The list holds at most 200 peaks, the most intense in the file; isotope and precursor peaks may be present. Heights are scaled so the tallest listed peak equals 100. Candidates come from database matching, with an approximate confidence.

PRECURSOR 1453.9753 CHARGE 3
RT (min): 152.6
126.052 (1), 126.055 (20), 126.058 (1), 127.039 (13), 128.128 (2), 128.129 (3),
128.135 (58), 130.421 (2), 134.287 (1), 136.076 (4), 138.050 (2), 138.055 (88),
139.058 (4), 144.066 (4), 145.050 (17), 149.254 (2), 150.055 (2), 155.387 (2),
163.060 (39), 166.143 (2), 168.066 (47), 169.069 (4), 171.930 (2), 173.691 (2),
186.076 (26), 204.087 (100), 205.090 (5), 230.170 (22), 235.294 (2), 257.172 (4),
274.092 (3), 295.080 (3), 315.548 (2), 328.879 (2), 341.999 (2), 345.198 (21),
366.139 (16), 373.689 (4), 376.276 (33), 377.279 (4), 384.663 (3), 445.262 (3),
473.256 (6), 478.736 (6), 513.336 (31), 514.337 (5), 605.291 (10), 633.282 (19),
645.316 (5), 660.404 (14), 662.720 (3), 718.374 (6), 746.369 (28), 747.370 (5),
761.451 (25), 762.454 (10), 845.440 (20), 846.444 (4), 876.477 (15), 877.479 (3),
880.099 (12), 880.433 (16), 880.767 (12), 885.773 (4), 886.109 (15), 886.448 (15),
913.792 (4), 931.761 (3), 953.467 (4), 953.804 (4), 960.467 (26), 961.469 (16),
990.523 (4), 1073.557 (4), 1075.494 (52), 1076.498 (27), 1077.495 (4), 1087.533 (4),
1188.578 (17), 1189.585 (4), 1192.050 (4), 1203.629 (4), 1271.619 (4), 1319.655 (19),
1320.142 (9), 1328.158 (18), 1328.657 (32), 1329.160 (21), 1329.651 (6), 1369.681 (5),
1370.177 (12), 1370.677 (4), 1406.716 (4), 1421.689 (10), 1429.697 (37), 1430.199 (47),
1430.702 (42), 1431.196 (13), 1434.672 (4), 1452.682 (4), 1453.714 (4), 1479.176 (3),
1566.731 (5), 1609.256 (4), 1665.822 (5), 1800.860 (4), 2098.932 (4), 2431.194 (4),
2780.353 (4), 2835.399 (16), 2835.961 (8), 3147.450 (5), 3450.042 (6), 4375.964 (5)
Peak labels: y1 +K[TMT6plex] 376.28; y2 +H 513.34; y2 2+ 257.17; y3 +F 660.40; y4 +T 761.45; y5 +D 876.48; y6 +N 990.52; y8 +NV 1203.63; b1 +[TMT6plex]-D 345.20; b2 +Q 473.26; b3 +C[Carbamidomethyl] 633.28; b4 +I 746.37; b5 +V 845.44; b6 +D 960.47; b7 +D 1075.49; b8 +I 1188.58; b11 +TYN 1566.73; b9-H2O 1271.62; b10-H2O 1434.67; a2 445.26; a3 605.29; a4 718.37; oxonium HexNAc fragment 138.06; oxonium HexNAc fragment 144.07; oxonium HexNAc-2H2O 168.07; oxonium HexNAc-H2O 186.08; oxonium HexNAc 204.09; oxonium HexHexNAc 366.14; Y0 3+ 885.77; Y1 3+ 953.47; Y0 2+ 1328.16; Y1 2+ 1429.70; imm. Y 136.08; tag ion 230.17; tag reporter 128.13; tag reporter 128.13; tag reporter 128.14; oxonium HexNAc fragment isotope 139.06; oxonium HexNAc-2H2O isotope 169.07; oxonium HexNAc isotope 205.09; y1 isotope 377.28; y2 isotope 514.34; b4 isotope 747.37; y4 isotope 762.45; b5 isotope 846.44; y5 isotope 877.48; Y0 3+ isotope 886.11; Y0 3+ 2nd isotope 886.45; Y1 3+ isotope 953.80; b6 isotope 961.47; b7 isotope 1076.50; b7 2nd isotope 1077.50; b8 isotope 1189.59; Y0 2+ isotope 1328.66; Y0 2+ 2nd isotope 1329.16; Y0 2+ 3rd isotope 1329.65; Y1 2+ isotope 1430.20; Y1 2+ 2nd isotope 1430.70; Y1 2+ 3rd isotope 1431.20
Top hit: [TMT6plex]-DQC[Carbamidomethyl]IVDDITYNVN[Glycan:HexNAc2Hex8]DTFHK[TMT6plex] selected as M+2 (probable)
Modified residues: a TMT 6/10/11-plex tag on the N-terminus, carbamidomethylation on C3, an N-glycan of composition HexNAc2Hex8 on N13 and a TMT 6/10/11-plex tag on K18
Formula: C174[13C]8H287N29[15N]2O88S
Share of listed intensity explained: 76%
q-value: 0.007
Protein: Fibronectin (FN1, P02751)
Protein positions: 516-533
Taxon: Homo sapiens
Neutral mass: 4358.904 Da (M+2 peak)
Residues whose order the peaks leave open: T9-Y10

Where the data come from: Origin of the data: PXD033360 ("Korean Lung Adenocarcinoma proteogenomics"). The origin of the sample is Homo sapiens. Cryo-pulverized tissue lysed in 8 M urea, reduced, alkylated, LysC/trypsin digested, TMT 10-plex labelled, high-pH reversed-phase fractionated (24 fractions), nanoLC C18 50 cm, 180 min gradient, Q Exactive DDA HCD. The digest was prepared with trypsin. MS/MS on Q Exactive, fragmentation by HCD.